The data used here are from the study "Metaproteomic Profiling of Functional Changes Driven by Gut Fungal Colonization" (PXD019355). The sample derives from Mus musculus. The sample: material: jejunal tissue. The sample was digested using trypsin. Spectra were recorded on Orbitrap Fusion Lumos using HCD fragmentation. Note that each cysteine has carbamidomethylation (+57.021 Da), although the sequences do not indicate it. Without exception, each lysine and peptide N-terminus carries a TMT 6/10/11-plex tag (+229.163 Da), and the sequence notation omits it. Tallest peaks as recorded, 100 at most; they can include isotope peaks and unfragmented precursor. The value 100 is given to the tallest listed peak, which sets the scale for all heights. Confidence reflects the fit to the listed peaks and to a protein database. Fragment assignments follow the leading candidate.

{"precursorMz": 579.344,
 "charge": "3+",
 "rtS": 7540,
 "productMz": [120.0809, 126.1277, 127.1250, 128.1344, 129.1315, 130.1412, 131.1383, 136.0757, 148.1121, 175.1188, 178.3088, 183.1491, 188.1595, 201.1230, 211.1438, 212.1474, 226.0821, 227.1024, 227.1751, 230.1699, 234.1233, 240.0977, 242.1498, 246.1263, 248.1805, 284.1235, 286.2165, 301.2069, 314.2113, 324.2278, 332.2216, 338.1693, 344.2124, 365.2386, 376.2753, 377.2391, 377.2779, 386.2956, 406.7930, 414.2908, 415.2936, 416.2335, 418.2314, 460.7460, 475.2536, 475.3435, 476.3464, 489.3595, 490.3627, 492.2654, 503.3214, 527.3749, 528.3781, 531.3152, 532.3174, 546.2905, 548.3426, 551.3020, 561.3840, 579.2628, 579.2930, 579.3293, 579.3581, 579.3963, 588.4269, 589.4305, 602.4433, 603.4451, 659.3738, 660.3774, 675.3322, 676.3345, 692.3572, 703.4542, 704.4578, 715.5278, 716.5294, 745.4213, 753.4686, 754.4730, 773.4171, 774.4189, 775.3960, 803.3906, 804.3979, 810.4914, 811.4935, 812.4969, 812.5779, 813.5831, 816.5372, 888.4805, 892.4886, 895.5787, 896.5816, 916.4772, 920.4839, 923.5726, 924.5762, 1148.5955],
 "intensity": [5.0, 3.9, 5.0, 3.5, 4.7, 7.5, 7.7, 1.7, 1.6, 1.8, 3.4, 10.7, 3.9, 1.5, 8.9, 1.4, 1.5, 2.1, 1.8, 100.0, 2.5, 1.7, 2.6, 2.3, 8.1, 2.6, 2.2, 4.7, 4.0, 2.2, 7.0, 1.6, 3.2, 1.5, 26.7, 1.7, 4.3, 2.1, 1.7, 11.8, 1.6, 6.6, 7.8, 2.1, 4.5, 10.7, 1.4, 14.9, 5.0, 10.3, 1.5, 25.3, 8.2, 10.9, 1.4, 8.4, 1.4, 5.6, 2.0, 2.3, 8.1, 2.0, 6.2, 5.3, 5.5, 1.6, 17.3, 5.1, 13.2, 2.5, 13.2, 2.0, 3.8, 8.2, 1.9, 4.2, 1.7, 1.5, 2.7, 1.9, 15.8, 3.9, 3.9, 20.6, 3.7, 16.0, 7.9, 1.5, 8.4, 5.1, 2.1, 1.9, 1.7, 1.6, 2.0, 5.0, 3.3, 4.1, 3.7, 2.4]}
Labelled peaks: y1 376.2753 | y2 475.3435 | y3 588.4269 | y4 703.4542 | y5 816.5372 | b2 418.2314 | b3 531.3152 | b4 659.3738 | b5 773.4171 | b6 920.4839 | b8 1148.5955 | a3 503.3214 | a5 745.4213 | a6 892.4886 | immonium F 120.0809 | cleaved tag 230.1699 | reporter ion 126.1277 | reporter ion 127.1250 | reporter ion 128.1344 | reporter ion 129.1315 | reporter ion 130.1412 | reporter ion 131.1383 | y1 iso1 377.2779 | y2 iso1 476.3464 | b3 iso1 532.3174 | y3 iso1 589.4305 | b4 iso1 660.3774 | y4 iso1 704.4578 | b5 iso1 774.4189
Call: GMLQNFLDLVK
Confidence: 99%
Formula: C74[13C]8H136N16[15N]2O20S
Monoisotopic mass: 1735.0108 Da
Backbone bonds with an ion: 9 of 10
Protein: Trehalase (Treh, Q9JLT2)
Protein positions: 192-202
Taxon: Mus musculus